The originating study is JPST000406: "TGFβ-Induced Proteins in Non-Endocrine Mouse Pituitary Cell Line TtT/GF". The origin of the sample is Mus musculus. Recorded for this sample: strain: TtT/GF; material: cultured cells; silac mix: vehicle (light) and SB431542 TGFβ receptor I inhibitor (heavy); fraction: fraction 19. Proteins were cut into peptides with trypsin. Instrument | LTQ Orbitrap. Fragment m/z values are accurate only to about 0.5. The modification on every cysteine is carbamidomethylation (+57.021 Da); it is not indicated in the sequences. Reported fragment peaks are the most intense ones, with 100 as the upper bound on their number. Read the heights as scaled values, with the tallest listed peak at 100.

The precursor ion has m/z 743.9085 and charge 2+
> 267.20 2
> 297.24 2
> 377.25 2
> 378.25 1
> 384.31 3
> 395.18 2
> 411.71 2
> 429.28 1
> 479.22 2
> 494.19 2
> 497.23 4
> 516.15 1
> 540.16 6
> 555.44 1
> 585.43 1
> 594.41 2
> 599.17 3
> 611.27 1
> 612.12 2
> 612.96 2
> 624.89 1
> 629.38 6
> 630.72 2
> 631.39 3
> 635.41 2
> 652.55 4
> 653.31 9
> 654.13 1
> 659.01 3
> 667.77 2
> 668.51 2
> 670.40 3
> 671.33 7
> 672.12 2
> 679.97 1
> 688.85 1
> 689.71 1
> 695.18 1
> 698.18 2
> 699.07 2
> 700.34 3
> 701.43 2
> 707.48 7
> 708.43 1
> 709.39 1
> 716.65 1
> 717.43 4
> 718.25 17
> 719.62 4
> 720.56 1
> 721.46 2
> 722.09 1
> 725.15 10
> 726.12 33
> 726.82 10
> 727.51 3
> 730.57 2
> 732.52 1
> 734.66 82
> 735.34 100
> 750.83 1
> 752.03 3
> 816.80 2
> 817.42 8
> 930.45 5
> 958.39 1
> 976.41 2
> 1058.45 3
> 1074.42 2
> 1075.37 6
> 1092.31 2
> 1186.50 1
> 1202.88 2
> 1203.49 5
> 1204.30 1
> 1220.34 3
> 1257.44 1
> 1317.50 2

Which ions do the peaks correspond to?
395.18 = y(3), 494.19 = y(4), 540.16 = b(5)-NH3, 629.38 = y(11)²⁺, 631.39 = y(5), 653.31 = b(6)-NH3, 654.13 = b(6)-NH3 13C, 670.40 = b(6), 700.34 = y(6)-H2O, 701.43 = y(6)-H2O 13C, 718.25 = y(6), 734.66 = prec-H2O²⁺, 817.42 = y(7), 930.45 = y(8), 1058.45 = y(9), 1075.37 = b(10)-NH3, 1092.31 = b(10), 1203.49 = b(11)-NH3, 1204.30 = b(11)-NH3 13C, 1317.50 = b(12)-NH3

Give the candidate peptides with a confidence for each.
QTAQQIVSHVQNK(+6.02), near certain

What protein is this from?
Constitutive coactivator of PPAR-gamma-like protein 1 (FAM120A, Q6A0A9), residues 117 to 129.

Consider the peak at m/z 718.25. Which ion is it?
mz=718.25; ion=y(6); description=the last 6 residues (SHVQNK), charge 1+

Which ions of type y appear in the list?
y3, y4, y5, y6, y7, y8, y9 and y11.